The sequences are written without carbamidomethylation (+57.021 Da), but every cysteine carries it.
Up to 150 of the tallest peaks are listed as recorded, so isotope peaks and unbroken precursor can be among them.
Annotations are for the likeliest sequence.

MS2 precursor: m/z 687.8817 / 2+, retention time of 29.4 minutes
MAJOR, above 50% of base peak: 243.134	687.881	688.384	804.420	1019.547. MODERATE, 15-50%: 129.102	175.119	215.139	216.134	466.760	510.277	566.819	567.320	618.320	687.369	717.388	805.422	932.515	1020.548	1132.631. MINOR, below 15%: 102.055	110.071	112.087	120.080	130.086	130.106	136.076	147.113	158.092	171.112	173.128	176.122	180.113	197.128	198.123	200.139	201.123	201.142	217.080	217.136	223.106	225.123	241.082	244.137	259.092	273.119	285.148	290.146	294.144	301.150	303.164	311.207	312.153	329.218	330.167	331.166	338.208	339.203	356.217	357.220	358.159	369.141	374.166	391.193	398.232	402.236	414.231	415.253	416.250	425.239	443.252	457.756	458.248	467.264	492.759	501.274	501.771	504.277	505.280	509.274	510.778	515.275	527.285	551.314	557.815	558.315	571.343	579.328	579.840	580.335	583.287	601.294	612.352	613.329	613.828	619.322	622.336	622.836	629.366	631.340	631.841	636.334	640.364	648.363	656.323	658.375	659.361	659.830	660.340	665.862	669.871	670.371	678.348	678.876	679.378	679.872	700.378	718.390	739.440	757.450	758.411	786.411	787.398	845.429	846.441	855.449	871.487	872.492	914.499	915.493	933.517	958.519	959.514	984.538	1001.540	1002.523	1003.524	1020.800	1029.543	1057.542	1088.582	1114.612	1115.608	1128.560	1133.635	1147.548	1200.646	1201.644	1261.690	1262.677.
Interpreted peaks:
175.12 → y1 +R
290.15 → y2 +D
391.19 → y3 +T
504.28 → y4 +L
618.32 → y5 +N
717.39 → y6 +V
804.42 → y7 +S
932.52 → y8 +K
466.76 → y8(2+)
1019.55 → y9 +S
510.28 → y9(2+)
1132.63 → y10 +I
566.82 → y10(2+)
631.34 → y11(2+) +E
243.13 → b2 +LE
356.22 → b3 +I
443.25 → b4 +S
571.34 → b5 +K
658.38 → b6 +S
757.45 → b7 +V
871.49 → b8 +N
1200.65 → b11 +LTD
158.09 → y1-17
273.12 → y2-17
374.17 → y3-17
601.29 → y5-17
786.41 → y7-18
787.40 → y7-17
914.50 → y8-18
915.49 → y8-17
457.76 → y8-18(2+)
458.25 → y8-17(2+)
1001.54 → y9-18
1002.52 → y9-17
501.27 → y9-18(2+)
1114.61 → y10-18
1115.61 → y10-17
557.82 → y10-18(2+)
622.34 → y11-18(2+)
225.12 → b2-18
338.21 → b3-18
425.24 → b4-18
640.36 → b6-18
739.44 → b7-18
215.14 → a2
415.25 → a4
678.88 → precursor-18(2+)
687.88 → precursor(2+)
173.13 → internal-IS-28
198.12 → internal-SK-18
201.12 → internal-IS
216.13 → internal-SK
217.08 → internal-TD
301.15 → internal-SVN
303.16 → internal-SKS
311.21 → internal-ISK-18
312.15 → internal-EIS-18
329.22 → internal-ISK
330.17 → internal-EIS
402.24 → internal-SKSV
414.23 → internal-SVNL
416.25 → internal-ISKS
102.06 → immonium E
112.09 → immonium R-17
176.12 → y1 isotope
217.14 → internal-SK isotope
244.14 → b2 isotope
357.22 → b3 isotope
467.26 → y8(2+) isotope
501.77 → y9-18(2+) isotope
505.28 → y4 isotope
510.78 → y9(2+) isotope
558.32 → y10-18(2+) isotope
567.32 → y10(2+) isotope
619.32 → y5 isotope
622.84 → y11-18(2+) isotope
631.84 → y11(2+) isotope
679.38 → precursor-18(2+) isotope
688.38 → precursor(2+) isotope
718.39 → y6 isotope
805.42 → y7 isotope
933.52 → y8 isotope
1003.52 → y9-17 isotope
1020.55 → y9 isotope
1133.64 → y10 isotope
1201.64 → b11 isotope
Match: LEISKSVNLTDR
Probability: 99%
Modified residues: none
Elemental formula: C58H103N17O21
Theoretical neutral mass: 1373.7514 Da
Precursor mass error: -1.9 ppm
Cleavages seen: 11 of 11
Neutral mass: 1373.749 Da

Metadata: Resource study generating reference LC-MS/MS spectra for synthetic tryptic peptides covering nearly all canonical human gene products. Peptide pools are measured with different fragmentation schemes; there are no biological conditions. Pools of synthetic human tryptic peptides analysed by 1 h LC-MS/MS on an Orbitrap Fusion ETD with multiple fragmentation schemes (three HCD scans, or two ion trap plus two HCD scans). The sample: run type: standard. Fragmentation was carried out by HCD. Origin: chemical peptide synthesis.